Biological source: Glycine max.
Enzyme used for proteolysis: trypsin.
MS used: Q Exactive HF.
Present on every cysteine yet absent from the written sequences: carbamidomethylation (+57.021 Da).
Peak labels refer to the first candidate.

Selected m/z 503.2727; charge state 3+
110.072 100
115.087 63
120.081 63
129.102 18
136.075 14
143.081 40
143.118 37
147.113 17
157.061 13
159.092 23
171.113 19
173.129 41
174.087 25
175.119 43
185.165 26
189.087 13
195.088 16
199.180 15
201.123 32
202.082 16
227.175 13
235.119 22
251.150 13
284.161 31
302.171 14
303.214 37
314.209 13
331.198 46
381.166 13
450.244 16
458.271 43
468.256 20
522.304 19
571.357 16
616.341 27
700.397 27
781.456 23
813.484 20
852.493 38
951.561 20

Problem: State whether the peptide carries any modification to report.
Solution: Nope.

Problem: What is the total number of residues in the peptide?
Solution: 13 residues.

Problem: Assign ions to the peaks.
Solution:
  110.072 imm H
  159.092 imm W
  174.087 a_2
  175.119 y_1
  202.082 b_2
  284.161 int(PVS)
  381.166 int(WGH)
  458.271 y_4
  571.357 y_5
  700.397 y_6
  813.484 y_7

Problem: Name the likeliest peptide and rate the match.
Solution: NSIWGHLELPVSR, probability 99%

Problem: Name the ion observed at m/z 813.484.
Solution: The signal at m/z 813.484 corresponds to y_7, namely the last 7 residues (LELPVSR), charge 1+.

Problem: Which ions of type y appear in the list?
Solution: y1, y4, y5, y6 and y7.